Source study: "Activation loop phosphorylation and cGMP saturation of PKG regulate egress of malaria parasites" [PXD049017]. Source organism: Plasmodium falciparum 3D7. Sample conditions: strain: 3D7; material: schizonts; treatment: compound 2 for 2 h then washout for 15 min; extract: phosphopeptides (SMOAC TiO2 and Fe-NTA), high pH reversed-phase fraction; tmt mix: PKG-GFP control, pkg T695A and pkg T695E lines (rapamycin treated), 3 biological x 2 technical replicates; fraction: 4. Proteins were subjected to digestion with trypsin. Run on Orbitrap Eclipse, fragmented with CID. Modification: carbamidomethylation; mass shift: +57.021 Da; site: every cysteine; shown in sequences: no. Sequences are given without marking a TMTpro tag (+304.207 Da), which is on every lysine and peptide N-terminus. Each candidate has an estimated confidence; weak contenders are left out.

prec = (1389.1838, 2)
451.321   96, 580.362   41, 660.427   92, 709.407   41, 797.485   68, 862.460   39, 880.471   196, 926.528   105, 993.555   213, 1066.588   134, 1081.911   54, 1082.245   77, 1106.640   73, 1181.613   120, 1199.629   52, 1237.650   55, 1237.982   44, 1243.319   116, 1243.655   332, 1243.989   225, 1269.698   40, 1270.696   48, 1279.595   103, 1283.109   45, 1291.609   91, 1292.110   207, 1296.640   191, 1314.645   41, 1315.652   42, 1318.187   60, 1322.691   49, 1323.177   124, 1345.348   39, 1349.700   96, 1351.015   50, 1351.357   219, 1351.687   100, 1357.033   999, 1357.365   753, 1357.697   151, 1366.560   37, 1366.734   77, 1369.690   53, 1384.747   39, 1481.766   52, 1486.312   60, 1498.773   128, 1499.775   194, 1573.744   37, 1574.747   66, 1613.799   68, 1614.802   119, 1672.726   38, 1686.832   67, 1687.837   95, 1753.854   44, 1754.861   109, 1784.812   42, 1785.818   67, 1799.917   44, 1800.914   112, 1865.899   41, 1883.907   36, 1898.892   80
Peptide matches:
* IIEHEGT[Phospho]DDNYILGNEEK	0.99
Formula: C105[13C]14H188N25[15N]4O44P
Calculated monoisotopic mass: 2776.3454 Da
Bonds covered: 12 of 17
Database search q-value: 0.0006
Protein match: Uncharacterized protein (PF3D7_1026600, Q8IJD6)
Species: Plasmodium falciparum
Peak annotations: 451.321 = y1; 580.362 = y2; 660.427 = b3; 709.407 = y3; 797.485 = b4; 862.460 = y5-H2O; 880.471 = y5; 926.528 = b5; 993.555 = y6; 1066.588 = b7-H3PO4; 1106.640 = y7; 1181.613 = b8-H3PO4; 1269.698 = y8; 1270.696 = y8 isotope; 1279.595 = b8; 1296.640 = b9-H3PO4; 1498.773 = y10; 1499.775 = y10 isotope; 1573.744 = b11-H3PO4; 1574.747 = b11-H3PO4 isotope; 1613.799 = y11; 1614.802 = y11 isotope; 1686.832 = b12-H3PO4; 1687.837 = b12-H3PO4 isotope; 1753.854 = y13-H3PO4; 1784.812 = b12; 1785.818 = b12 isotope; 1799.917 = b13-H3PO4